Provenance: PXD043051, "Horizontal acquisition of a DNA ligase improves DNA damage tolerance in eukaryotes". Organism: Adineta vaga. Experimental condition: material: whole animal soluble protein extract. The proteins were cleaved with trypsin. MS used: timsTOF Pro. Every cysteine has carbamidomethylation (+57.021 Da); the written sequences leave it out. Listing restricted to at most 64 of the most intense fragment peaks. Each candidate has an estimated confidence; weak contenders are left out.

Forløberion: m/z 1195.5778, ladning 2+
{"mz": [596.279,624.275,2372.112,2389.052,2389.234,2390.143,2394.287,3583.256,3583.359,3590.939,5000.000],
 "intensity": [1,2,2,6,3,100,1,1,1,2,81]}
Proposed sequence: AATDQHPWFGLEQEYTLLDR
Confidence in the match: possible
Other candidates: -
Observed mass: 2389.141 Da
Peaks accounted for: 624.275 [b6]; 596.279 [a6]; 2390.143 [precursor]